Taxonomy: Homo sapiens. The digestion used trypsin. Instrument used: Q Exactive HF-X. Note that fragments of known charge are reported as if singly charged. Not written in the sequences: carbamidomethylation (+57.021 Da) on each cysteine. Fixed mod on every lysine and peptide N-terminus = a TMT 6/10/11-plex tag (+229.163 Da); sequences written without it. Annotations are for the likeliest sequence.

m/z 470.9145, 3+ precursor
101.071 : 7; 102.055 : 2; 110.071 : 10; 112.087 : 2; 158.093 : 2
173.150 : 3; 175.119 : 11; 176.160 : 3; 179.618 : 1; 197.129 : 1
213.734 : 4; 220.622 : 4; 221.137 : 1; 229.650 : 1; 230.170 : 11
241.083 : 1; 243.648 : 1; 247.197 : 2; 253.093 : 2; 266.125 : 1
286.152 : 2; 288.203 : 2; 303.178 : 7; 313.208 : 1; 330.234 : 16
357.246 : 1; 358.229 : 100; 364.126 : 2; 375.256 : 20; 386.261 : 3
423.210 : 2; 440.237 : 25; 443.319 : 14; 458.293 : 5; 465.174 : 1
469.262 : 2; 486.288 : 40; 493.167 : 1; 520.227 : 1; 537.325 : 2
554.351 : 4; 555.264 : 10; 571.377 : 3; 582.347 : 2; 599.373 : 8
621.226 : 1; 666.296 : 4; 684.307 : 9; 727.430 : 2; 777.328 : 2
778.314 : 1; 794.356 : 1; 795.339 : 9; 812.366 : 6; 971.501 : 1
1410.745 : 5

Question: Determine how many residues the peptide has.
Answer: Length: 9 residues.

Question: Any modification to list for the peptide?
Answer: No reportable modification.

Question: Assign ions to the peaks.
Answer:
| m/z | ion |
|---|---|
| 358.23 | b1 |
| 486.29 | b2 |
| 440.24 | y3 |
| 330.23 | a1 |
| 230.17 | cleaved tag |
| 175.12 | y1 |
| 110.07 | imm(H) |
| 555.26 | y4 |
| 684.31 | y5 |
| 795.34 | y6-17 |
| 599.37 | b3 |
| 303.18 | y2 |
| 101.07 | imm(Q) |
| 812.37 | y6 |
| 458.29 | a2 |
| 220.62 | y3^2 |
| 666.30 | y5-18 |
| 571.38 | a3 |
| 286.15 | y2-17 |
| 469.26 | b2-17 |
| 253.09 | DH internal |
| 423.21 | y3-17 |
| 727.43 | b4 |
| 102.06 | imm(E) |
| 112.09 | imm(R-17) |
| 582.35 | b3-17 |
| 158.09 | y1-17 |
| 266.13 | HQ internal |
| 794.36 | y6-18 |
| 971.50 | b6 |

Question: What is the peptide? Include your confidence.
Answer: QQLQEDHQR
Confidence in the match: 99%